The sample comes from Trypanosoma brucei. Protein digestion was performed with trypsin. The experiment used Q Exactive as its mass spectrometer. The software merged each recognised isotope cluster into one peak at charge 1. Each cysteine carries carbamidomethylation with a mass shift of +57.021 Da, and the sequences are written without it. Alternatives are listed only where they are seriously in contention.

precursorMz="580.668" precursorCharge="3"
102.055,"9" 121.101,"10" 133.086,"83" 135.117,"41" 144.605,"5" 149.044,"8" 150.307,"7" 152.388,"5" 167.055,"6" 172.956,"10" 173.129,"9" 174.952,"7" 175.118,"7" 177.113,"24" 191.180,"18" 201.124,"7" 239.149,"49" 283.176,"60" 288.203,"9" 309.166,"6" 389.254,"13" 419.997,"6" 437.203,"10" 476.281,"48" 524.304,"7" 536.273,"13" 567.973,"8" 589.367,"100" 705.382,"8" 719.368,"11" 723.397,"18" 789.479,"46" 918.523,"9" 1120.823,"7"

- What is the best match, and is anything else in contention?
  QPLDVVAVESILSTLR [firm]

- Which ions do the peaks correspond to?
  175.118 y1; 288.203 y2; 144.605 y2 2+; 389.254 y3; 476.281 y4; 589.367 y5; 789.479 y7; 918.523 y8; 723.397 b7; 437.203 b4-NH3; 536.273 b5-NH3; 705.382 b7-H2O; 173.129 internal SI-CO; 201.124 internal SI; 524.304 internal PLDVV; 102.055 Imm-E